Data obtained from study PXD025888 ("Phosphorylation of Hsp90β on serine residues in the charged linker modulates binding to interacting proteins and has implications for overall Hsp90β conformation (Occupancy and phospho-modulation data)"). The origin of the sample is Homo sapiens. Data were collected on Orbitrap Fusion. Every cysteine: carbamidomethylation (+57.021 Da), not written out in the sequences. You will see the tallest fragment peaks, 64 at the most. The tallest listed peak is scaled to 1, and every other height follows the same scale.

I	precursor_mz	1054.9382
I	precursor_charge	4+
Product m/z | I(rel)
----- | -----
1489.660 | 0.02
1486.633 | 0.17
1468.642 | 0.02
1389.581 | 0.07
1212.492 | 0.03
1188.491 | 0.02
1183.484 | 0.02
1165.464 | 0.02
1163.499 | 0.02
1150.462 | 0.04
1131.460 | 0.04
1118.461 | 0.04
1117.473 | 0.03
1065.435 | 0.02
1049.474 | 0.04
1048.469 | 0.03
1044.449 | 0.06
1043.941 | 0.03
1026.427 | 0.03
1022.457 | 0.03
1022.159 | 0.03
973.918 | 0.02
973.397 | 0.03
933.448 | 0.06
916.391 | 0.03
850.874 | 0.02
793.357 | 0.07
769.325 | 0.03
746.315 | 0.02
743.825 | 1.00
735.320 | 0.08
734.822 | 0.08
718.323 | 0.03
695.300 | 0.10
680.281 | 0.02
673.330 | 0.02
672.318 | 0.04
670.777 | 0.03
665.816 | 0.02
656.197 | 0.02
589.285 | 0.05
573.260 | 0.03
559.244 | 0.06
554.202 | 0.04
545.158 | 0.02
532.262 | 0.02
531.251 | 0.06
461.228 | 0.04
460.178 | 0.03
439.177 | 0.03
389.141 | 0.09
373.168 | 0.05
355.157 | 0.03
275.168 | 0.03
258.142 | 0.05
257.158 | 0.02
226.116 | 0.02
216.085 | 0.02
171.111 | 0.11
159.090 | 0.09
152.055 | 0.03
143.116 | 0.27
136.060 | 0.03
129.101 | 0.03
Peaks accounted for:
  275.168 y2
  461.228 y4
  532.262 y5
  589.285 y6
  718.323 y7
  933.448 y9
  1048.469 y10
  1163.499 y11
  1389.581 y13
  695.300 y13²⁺
  1486.633 y14
  743.825 y14²⁺
  793.357 y15²⁺
  850.874 y16²⁺
  973.397 y18²⁺
  171.111 b2
  258.142 b3
  373.168 b4
  559.244 b5
  672.318 b6
  916.391 b8
  1044.449 b9
  129.101 y1-H2O
  257.158 y2-H2O
  573.260 y11-H2O²⁺
  1468.642 y14-H2O
  734.822 y14-H2O²⁺
  735.320 y14-NH3²⁺
  1065.435 y20-H3PO4²⁺
  1165.464 y22-H3PO4²⁺
  355.157 b4-H2O
  769.325 b7-H2O
  1026.427 b9-H2O
  143.116 a2
  531.251 a5
  389.141 internal-SDW
  439.177 internal-PPED
  460.178 internal-NMDV
  554.202 internal-PPEDD
  159.090 imm. W
  673.330 b6 iso1
  1049.474 y10 iso1
First choice: AVSDWIDEQEKGSSEQAES[Phospho]DNMDVPPEDDSKEGAGEQK, leaning, 80% or AVSDWIDEQEKGSS[Phospho]EQAESDNMDVPPEDDSKEGAGEQK, doubtful, 10% or AVSDWIDEQEKGS[Phospho]SEQAESDNMDVPPEDDSKEGAGEQK, doubtful, 10%
Observed mass: 4215.724 Da